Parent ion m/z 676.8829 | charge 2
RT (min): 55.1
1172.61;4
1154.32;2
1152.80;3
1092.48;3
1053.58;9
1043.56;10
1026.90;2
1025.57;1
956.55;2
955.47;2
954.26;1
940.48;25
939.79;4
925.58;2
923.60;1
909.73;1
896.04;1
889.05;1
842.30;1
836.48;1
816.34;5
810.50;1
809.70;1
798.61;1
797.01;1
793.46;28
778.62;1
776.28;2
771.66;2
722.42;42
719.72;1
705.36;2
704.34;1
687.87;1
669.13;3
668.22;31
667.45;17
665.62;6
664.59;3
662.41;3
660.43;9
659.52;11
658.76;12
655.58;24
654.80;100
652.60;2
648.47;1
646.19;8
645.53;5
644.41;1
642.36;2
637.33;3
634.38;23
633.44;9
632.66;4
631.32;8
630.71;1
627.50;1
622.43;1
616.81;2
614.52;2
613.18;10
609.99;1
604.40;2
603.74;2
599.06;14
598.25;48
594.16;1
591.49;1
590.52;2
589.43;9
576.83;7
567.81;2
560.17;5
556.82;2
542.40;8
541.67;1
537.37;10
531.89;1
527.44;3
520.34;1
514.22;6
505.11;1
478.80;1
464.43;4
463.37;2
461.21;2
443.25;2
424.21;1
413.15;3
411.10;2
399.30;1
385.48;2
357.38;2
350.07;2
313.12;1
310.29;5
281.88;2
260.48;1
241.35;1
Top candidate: VTVLFAGQNIER[+6.0201] 0.99
Modifications: a heavy SILAC label on R12 | Elemental formula: C54[13C]6H99N17O18 | Theoretical neutral mass: 1351.7555 Da | Error: -3.2 ppm | Protein match: Filamin-C (Flnc, Q8VHX6) | Location: 351-362 | Taxon: Mus musculus | Residues whose order the peaks leave open: V1-T2, G7-Q8, N9-I10
Ion assignments: y6 722.42; prec-H2O++ 668.22; y7 793.46; y8 940.48; b10 1043.56; y4 537.37; y9 1053.58; b6 631.32; b5-H2O 542.40; y10++ 576.83; y2 310.29; b8 816.34; b11 1172.61; b4 413.15; y10 1152.80; y9++ 527.44

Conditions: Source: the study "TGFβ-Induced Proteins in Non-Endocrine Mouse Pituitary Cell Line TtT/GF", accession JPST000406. The biological material was derived from Mus musculus. Experimental condition: strain: TtT/GF; material: cultured cells; silac mix: vehicle (light) and TGFβ (heavy); fraction: fraction 13. enzyme=trypsin. The instrument was LTQ Orbitrap. Expect fragment mass errors of up to 0.5 m/z.